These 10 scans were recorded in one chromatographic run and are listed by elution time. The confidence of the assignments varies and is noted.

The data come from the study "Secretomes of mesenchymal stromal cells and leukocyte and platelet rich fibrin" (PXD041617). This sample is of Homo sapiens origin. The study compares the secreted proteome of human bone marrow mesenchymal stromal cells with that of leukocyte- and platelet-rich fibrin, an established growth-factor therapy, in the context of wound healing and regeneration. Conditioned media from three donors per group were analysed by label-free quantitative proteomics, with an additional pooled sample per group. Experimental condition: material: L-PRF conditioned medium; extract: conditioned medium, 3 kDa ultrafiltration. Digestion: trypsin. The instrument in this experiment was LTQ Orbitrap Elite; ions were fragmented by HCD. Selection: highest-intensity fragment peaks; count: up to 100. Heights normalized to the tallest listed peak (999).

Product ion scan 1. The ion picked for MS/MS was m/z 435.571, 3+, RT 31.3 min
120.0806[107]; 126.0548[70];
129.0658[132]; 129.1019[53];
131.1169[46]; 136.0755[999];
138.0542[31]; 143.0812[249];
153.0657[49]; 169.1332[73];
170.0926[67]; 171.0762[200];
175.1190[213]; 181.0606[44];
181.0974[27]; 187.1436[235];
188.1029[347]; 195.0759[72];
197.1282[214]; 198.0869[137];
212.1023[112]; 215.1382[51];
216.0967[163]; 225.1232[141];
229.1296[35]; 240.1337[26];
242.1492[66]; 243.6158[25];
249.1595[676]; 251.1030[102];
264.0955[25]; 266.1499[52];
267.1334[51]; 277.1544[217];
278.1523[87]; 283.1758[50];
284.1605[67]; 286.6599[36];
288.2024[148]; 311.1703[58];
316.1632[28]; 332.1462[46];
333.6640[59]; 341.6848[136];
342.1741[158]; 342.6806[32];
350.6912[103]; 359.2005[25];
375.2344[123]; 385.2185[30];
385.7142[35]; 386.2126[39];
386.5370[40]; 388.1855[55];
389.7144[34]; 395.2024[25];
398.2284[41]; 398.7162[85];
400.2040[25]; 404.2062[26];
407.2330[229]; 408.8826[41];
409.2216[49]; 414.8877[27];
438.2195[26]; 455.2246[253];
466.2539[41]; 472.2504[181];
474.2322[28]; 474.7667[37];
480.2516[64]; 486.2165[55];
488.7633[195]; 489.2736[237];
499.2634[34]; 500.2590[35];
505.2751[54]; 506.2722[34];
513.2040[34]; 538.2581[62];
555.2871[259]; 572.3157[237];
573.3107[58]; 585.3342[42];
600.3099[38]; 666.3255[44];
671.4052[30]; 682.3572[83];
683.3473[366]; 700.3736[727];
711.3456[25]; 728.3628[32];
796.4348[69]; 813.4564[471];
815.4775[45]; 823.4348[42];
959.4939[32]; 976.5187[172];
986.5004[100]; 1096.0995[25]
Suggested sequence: NTLYLQT[Dehydrated]NSLR, probability 0.90
Protein's organism: Homo sapiens
Fragment ions:
y1	175.1190
y2	288.2024
y3	375.2344
y4	489.2736
y5	572.3157
y5++	286.6599
y6	700.3736
y6++	350.6912
y7	813.4564
y7++	407.2330
y8	976.5187
y8++	488.7633
b2	216.0967
y4-NH3	472.2504
y5-NH3	555.2871
y5-NH3++	278.1523
y6-H2O	682.3572
y6-NH3	683.3473
y6-H2O++	341.6848
y6-NH3++	342.1741
y7-NH3	796.4348
y7-H2O++	398.2284
y7-NH3++	398.7162
y8-NH3	959.4939
y8-NH3++	480.2516
b2-H2O	198.0869
b3-H2O	311.1703
b4-H2O	474.2322
a2	188.1029
int TL-CO	187.1436
int TL-H2O	197.1282
int QT[Dehydrated]	212.1023
int TL	215.1382
int LQ	242.1492
int LY-CO	249.1595
int LY	277.1544
Y immonium	136.0755

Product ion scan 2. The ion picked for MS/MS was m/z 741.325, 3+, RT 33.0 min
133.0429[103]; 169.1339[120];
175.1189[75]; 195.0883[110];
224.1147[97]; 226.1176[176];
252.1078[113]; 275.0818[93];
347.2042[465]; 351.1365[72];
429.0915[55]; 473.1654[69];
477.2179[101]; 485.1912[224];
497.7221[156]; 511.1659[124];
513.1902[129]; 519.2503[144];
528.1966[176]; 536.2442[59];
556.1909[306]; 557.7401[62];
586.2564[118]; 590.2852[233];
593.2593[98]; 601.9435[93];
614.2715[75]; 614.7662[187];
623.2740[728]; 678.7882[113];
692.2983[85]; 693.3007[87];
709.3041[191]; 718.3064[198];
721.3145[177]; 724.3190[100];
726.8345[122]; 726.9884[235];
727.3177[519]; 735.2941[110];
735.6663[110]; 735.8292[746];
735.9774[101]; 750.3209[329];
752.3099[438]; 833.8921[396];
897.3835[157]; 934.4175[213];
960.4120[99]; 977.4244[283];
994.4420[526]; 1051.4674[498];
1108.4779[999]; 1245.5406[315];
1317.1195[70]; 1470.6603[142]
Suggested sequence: [Carbamyl]-TC[Carbamidomethyl]NHPVPQHGGPFC[Carbamidomethyl]AGDATR, probability 0.80 or none of these, probability 0.20
Fragment ions:
y1	175.1189
y3	347.2042
y5	519.2503
y6	590.2852
y7	750.3209
y8	897.3835
y9	994.4420
y9++	497.7221
y10	1051.4674
y11	1108.4779
y12	1245.5406
y12++	623.2740
y14	1470.6603
y14++	735.8292
y16++	833.8921
b4	556.1909
b6	752.3099
b8	977.4244
b9++	557.7401
b10++	586.2564
b11++	614.7662
y12-H2O++	614.2715
y13-NH3++	678.7882
y14-H2O++	726.8345
y14-NH3++	727.3177
b6-NH3	735.2941
b8-NH3	960.4120
a4	528.1966
a6	724.3190
int HG	195.0883
int NH-CO	224.1147
int PQ	226.1176
int NH	252.1078
int C[Carbamidomethyl]N	275.0818
int PQHGG	477.2179
C(cam) immonium	133.0429

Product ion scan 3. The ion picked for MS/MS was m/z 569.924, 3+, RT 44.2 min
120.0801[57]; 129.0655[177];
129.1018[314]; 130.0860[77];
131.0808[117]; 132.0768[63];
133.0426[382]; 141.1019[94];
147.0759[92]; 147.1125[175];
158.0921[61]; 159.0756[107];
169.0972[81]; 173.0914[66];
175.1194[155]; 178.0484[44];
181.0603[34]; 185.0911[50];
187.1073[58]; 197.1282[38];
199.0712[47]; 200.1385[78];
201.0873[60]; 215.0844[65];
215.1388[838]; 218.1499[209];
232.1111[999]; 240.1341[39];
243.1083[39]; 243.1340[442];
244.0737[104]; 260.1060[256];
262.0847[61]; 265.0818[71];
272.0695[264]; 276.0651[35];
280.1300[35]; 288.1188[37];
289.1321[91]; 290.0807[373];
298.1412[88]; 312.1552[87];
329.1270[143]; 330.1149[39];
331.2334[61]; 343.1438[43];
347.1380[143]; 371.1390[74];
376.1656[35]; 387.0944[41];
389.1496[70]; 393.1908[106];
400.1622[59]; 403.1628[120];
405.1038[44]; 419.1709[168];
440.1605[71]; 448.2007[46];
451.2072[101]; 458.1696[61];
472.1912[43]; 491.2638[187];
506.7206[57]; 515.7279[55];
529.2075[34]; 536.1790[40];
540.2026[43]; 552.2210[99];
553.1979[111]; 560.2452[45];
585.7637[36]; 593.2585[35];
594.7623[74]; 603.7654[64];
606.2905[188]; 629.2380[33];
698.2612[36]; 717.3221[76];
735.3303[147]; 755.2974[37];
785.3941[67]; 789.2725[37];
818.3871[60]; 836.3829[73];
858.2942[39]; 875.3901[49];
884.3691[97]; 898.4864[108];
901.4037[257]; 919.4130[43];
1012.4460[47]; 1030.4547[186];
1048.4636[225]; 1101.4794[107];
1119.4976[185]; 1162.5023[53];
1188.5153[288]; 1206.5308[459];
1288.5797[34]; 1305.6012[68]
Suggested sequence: IEC[Carbamidomethyl]VSAET[Dehydrated]TEDC[Carbamidomethyl]IAK, probability 0.85 or none of these, probability 0.15
Protein's organism: Homo sapiens
Fragment ions:
y1	147.1125
y2	218.1499
y3	331.2334
y4	491.2638
y5	606.2905
y6	735.3303
y7	836.3829
y8	919.4130
y9	1048.4636
y10	1119.4976
y10++	560.2452
y11	1206.5308
y11++	603.7654
y12	1305.6012
b2	243.1340
b3	403.1628
y1-H2O	129.1018
y1-NH3	130.0860
y2-H2O	200.1385
y6-H2O	717.3221
y8-H2O	901.4037
y8-H2O++	451.2072
y9-H2O	1030.4547
y9-H2O++	515.7279
y10-H2O	1101.4794
y11-H2O	1188.5153
y11-H2O++	594.7623
y12-NH3	1288.5797
a2	215.1388
int SA-CO	131.0808
int SA	159.0756
int VS-H2O	169.0972
int AE-CO	173.0914
int T[Dehydrated]T	185.0911
int VS	187.1073
int AE	201.0873
int C[Carbamidomethyl]V-CO	232.1111
int C[Carbamidomethyl]V	260.1060
int EC[Carbamidomethyl]-CO	262.0847
int EC[Carbamidomethyl]-H2O	272.0695
int DC[Carbamidomethyl]	276.0651
int SAE	288.1188
int EC[Carbamidomethyl]	290.0807
int C[Carbamidomethyl]VS-H2O	329.1270
int C[Carbamidomethyl]VS	347.1380
int EC[Carbamidomethyl]V-H2O	371.1390
int EDC[Carbamidomethyl]-H2O	387.0944
int EC[Carbamidomethyl]V	389.1496
int EDC[Carbamidomethyl]	405.1038
C(cam) immonium	133.0426

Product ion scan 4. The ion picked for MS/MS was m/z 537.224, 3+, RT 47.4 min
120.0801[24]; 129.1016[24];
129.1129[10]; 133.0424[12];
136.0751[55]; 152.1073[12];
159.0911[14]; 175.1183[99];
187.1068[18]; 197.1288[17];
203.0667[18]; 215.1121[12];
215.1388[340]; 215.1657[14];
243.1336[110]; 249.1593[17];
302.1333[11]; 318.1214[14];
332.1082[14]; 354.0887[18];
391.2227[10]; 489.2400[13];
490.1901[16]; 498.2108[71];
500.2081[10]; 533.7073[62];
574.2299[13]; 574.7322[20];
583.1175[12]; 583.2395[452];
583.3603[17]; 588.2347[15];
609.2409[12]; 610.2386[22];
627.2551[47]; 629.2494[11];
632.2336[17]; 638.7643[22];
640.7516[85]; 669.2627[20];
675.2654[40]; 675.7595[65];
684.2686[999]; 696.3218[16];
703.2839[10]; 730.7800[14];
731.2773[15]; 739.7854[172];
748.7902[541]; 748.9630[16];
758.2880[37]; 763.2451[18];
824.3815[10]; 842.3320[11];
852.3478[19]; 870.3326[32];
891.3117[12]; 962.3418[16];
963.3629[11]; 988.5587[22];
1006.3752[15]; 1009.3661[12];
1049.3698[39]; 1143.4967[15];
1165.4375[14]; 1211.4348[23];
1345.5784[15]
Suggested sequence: no peptide assigned

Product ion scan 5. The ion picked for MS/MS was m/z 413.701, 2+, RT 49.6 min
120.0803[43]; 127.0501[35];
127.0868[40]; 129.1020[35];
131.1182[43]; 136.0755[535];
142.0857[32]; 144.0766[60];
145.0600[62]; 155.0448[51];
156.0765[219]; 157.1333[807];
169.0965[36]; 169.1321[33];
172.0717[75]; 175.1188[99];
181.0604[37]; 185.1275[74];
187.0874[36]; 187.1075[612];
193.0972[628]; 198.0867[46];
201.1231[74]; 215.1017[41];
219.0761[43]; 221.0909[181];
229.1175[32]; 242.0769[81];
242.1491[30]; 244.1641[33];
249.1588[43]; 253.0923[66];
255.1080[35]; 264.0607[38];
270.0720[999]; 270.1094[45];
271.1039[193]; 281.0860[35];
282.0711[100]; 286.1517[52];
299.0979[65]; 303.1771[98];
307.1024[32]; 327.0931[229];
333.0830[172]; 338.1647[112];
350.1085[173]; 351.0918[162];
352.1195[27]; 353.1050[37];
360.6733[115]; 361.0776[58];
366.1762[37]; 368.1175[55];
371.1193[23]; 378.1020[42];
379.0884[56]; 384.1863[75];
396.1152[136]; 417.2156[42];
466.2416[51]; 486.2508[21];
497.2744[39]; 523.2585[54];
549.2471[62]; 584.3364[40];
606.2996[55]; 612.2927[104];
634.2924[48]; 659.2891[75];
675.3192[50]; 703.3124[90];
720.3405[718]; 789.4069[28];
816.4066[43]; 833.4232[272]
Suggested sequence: DVDIIDH, probability 0.75 or none of these, probability 0.25
Fragment ions:
y1	156.0765
y2	271.1039
y3	384.1863
y4	497.2744
y5	612.2927
b2	215.1017
y2-H2O	253.0923
y3-H2O	366.1762
a2	187.1075

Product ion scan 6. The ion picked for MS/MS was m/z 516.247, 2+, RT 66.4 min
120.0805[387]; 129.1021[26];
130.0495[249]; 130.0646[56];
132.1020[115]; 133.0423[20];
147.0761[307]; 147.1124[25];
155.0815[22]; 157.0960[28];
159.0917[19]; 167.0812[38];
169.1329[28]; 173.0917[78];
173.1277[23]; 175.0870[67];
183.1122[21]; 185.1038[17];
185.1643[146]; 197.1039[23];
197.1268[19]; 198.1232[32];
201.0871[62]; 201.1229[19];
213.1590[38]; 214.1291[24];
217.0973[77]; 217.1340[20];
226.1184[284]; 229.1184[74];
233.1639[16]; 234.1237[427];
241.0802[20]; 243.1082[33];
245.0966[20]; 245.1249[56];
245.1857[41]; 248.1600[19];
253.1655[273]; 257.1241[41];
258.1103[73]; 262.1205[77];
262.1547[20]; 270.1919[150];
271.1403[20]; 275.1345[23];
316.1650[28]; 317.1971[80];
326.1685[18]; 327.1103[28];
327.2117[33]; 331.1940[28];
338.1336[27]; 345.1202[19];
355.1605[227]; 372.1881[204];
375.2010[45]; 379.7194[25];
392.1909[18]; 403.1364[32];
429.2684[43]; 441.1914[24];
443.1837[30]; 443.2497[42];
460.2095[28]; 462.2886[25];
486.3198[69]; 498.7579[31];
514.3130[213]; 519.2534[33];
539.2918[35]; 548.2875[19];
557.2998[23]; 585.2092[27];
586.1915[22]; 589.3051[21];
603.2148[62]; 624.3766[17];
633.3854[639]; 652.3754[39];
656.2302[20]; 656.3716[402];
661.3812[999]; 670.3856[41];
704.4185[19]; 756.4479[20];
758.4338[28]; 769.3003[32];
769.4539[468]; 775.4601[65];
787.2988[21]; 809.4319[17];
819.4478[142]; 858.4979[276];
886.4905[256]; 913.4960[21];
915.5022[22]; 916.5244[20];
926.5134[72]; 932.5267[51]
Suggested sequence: AEGGQC[Carbamidomethyl]PSLL, probability 0.65 or none of these, probability 0.35
Fragment ions:
y1	132.1020
y2	245.1857
y4	429.2684
y5	589.3051
b2	201.0871
b3	258.1103
b5	443.1837
b6	603.2148
b8	787.2988
b6-H2O	585.2092
b6-NH3	586.1915
b8-H2O	769.3003
a2	173.0917
C(cam) immonium	133.0423

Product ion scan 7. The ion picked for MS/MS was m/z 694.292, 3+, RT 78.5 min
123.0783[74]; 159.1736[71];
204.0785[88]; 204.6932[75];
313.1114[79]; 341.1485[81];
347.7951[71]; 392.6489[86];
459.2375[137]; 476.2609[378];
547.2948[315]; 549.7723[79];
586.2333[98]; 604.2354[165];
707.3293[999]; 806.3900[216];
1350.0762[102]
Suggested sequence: N[Deamidated]GGTC[Carbamidomethyl]LPENGNC[Carbamidomethyl]VC[Carbamidomethyl]APGFR, probability 0.85 or none of these, probability 0.15
Protein's organism: Homo sapiens
Fragment ions:
y4	476.2609
y5	547.2948
y6	707.3293
y7	806.3900
b6	604.2354
y4-NH3	459.2375
b4-H2O	313.1114
b6-H2O	586.2333

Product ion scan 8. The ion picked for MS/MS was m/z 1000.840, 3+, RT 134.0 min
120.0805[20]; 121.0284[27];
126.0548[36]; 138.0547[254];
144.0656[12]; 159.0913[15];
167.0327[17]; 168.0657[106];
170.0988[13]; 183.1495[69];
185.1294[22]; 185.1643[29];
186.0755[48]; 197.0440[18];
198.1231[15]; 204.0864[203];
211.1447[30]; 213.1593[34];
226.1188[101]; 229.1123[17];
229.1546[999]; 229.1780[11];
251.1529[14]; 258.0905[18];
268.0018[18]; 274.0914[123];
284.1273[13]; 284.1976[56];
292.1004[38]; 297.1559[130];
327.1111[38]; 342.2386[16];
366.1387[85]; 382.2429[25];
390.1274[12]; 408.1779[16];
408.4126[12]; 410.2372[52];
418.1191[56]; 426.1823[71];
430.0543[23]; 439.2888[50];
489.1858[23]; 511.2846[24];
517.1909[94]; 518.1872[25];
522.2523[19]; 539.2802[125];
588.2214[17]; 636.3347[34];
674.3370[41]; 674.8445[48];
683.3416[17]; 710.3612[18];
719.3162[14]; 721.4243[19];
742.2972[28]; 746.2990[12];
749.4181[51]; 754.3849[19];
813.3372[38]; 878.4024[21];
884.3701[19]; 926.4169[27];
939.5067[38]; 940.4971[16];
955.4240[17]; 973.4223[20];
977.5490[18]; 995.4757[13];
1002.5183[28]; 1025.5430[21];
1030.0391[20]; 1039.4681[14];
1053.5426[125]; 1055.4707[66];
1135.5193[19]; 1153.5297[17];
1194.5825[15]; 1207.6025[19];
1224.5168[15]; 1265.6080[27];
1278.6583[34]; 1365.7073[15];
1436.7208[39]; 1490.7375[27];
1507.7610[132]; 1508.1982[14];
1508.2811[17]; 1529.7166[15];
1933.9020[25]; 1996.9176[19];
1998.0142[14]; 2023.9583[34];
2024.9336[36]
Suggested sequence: VLALYNQHNPGASAAPC[Carbamidomethyl]C[Carbamidomethyl]VPQALEPLPI, probability 0.90
Protein's organism: Homo sapiens
Fragment ions:
y2	229.1546
y3	342.2386
y4	439.2888
y9	977.5490
b2	213.1593
b3	284.1976
b8	939.5067
b9	1053.5426
b11	1207.6025
b12	1278.6583
b13	1365.7073
b13++	683.3416
b14	1436.7208
b15	1507.7610
b15++	754.3849
b19	2023.9583
y2-H2O	211.1447
b13-H2O++	674.3370
b13-NH3++	674.8445
b14-NH3++	710.3612
b15-NH3	1490.7375
a2	185.1643
int PGA	226.1188
int PQA	297.1559
int PQAL	410.2372
int PC[Carbamidomethyl]C[Carbamidomethyl]	418.1191
int PC[Carbamidomethyl]C[Carbamidomethyl]V	517.1909
int PQALE	539.2802
int PQALEP	636.3347
int PC[Carbamidomethyl]C[Carbamidomethyl]VPQ	742.2972

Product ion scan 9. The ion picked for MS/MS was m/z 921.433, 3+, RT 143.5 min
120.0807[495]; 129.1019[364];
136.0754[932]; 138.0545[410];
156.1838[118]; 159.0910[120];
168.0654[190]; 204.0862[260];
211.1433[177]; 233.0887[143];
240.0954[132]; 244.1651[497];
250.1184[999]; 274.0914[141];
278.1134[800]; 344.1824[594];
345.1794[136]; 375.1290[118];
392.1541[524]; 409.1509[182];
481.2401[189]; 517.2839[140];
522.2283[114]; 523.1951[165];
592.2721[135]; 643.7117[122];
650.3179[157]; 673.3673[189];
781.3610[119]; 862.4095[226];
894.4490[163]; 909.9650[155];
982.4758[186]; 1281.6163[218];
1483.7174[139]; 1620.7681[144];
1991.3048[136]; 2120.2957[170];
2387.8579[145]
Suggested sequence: NYNMYIFPVHWQFGQLDQHPID, probability 0.90
Protein's organism: Homo sapiens
Fragment ions:
y3	344.1824
y4	481.2401
y12	1483.7174
y13	1620.7681
y16++	982.4758
b2	278.1134
b3	392.1541
b4	523.1951
y5-NH3	592.2721
b3-NH3	375.1290
a2	250.1184
int PI	211.1433
int YNM	409.1509
F immonium	120.0807
Y immonium	136.0754
W immonium	159.0910

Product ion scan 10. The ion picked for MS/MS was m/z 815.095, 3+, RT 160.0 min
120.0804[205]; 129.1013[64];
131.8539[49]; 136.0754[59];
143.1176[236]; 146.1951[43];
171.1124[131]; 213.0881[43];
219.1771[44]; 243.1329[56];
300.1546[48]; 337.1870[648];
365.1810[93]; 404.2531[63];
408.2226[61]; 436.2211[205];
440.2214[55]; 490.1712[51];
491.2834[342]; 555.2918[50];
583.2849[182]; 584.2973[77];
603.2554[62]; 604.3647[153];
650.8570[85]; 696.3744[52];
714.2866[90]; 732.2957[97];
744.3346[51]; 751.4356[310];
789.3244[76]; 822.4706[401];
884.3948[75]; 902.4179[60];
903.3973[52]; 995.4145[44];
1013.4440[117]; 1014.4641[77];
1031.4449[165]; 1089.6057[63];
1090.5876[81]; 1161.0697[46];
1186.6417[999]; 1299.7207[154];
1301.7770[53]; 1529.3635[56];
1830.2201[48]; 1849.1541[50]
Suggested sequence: GIETGSEDLEILPN[Ammonia-loss]GLAFISSGLK, probability 0.70 or none of these, probability 0.30
Fragment ions:
y4	404.2531
y5	491.2834
y6	604.3647
y7	751.4356
y8	822.4706
y11	1089.6057
y12	1186.6417
y13	1299.7207
b2	171.1124
b3	300.1546
b8	789.3244
b9	902.4179
b10	1031.4449
y1-H2O	129.1013
b5-H2O	440.2214
b9-H2O	884.3948
b10-H2O	1013.4440
a2	143.1176
int IE	243.1329
int LPN[Ammonia-loss]G	365.1810
int PN[Ammonia-loss]GLA	436.2211
int PN[Ammonia-loss]GLAF	583.2849
F immonium	120.0804